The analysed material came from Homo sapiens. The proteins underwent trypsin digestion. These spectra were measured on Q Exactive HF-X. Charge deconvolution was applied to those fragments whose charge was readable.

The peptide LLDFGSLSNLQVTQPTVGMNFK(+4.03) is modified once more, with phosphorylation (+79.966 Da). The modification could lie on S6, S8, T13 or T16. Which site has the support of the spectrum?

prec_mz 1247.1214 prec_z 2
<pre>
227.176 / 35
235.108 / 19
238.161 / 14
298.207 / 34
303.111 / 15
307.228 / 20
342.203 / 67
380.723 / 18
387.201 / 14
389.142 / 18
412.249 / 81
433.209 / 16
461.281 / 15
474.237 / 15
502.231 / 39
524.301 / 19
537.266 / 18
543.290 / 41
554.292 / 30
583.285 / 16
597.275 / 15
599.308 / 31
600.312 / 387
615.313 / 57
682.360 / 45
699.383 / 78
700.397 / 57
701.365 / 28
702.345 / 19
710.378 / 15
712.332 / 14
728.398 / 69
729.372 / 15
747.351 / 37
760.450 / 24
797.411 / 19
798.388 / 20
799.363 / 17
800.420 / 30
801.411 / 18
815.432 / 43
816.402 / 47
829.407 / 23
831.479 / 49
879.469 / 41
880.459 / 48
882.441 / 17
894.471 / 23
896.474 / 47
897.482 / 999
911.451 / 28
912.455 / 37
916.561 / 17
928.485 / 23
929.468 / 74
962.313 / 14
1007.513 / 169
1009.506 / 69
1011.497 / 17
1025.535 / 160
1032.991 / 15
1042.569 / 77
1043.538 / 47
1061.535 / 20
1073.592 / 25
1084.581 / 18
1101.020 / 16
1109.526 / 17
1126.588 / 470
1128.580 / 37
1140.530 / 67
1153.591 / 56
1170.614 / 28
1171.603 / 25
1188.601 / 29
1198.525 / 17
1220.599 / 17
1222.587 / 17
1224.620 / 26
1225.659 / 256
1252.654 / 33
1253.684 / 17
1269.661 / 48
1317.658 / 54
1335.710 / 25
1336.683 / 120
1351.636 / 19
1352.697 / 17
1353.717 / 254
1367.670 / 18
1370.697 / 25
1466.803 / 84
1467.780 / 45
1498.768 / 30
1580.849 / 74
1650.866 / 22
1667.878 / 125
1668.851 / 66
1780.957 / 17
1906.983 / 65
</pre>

LLDFGS(+79.97)LSNLQVTQPTVGMNFK(+4.03), with S6 as the site. The evidence from y15+ at 1667.878 and y16+ at 1780.957 fits S6 and not S8. y10+ at 1126.588, y11+ at 1225.659 and y12+ at 1353.717 can be explained by S6 but not by T13. Checked against y8+ at 897.482, y10+ at 1126.588 and y11+ at 1225.659: S6 fits, no fit for T16.

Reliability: secure, 99%
Labelled peaks:
298.21 → y2+
412.25 → y3+
543.29 → y4+
600.31 → y5+
699.38 → y6+
800.42 → y7+
897.48 → y8+
1025.54 → y9+
1126.59 → y10+
1225.66 → y11+
1353.72 → y12+
1466.80 → y13+
1580.85 → y14+
1667.88 → y15+
1780.96 → y16+
227.18 → b2+
342.20 → b3+
1140.53 → b10+
1367.67 → b12+
583.29 → y5-NH3+
682.36 → y6-NH3+
879.47 → y8-H2O+
880.46 → y8-NH3+
1335.71 → y12-H2O+
1336.68 → y12-NH3+
1650.87 → y15-NH3+
1906.98 → y18-H3PO4+
615.31 → b6-H3PO4+
728.40 → b7-H3PO4+
815.43 → b8-H3PO4+
929.47 → b9-H3PO4+
1042.57 → b10-H3PO4+
1170.61 → b11-H3PO4+
303.11 → int. GMN
433.21 → int. LDFG